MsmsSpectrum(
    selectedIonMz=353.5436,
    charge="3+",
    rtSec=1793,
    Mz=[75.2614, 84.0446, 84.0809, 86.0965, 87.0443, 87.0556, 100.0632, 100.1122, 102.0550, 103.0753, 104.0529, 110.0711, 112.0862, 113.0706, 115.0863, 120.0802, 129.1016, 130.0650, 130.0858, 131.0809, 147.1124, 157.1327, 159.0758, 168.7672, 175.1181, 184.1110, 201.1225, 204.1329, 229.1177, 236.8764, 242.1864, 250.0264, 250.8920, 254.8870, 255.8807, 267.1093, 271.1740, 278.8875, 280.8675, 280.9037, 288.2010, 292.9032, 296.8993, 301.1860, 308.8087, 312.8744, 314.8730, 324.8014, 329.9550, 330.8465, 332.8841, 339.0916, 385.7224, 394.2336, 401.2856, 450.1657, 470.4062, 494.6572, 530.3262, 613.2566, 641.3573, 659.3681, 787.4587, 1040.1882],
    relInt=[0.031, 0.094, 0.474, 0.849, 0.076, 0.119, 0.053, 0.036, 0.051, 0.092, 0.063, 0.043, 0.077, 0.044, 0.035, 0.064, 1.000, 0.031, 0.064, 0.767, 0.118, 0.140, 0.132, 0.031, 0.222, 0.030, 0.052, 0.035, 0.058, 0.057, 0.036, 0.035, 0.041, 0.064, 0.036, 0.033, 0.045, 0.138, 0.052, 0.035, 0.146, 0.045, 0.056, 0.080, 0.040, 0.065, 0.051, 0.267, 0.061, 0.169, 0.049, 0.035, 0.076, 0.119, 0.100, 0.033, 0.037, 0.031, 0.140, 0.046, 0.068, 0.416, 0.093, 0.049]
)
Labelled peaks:
* 86.0965 = imm L/I
* 131.0809 = a2
* 84.0809 = imm K-NH3
* 659.3681 = y5
* 175.1181 = y1
* 288.2010 = y2
* 530.3262 = y4
* 159.0758 = b2
* 394.2336 = y6^2
* 401.2856 = y3
* 84.0446 = imm E-H2O
* 787.4587 = y6
* 112.0862 = imm R-NH3
* 385.7224 = y6-NH3^2
* 641.3573 = y5-H2O
* 102.0550 = imm E
* 271.1740 = y2-NH3
* 242.1864 = internal LK
Top candidate: SALKEELLR - 0.99
Monoisotopic mass: 1057.6132 Da | Intensity explained: 51% | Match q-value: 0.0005 | Taxon: Nitrospira moscoviensis | Order taken from the database: S1-A2

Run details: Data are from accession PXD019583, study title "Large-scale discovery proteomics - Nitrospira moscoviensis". Sample source (organism): Nitrospira moscoviensis. The sample: run type: fraction series; strain: M-1; genome: NZ_CP011801.1; material: cells; medium: NOB mineral salts medium with nitrite; setting: membrane bioreactor, steady state; extract: soluble protein fraction, high pH reversed-phase fractionated; fraction: high pH fraction 2. Digestion was done with trypsin. The mass spectrometer was Q Exactive.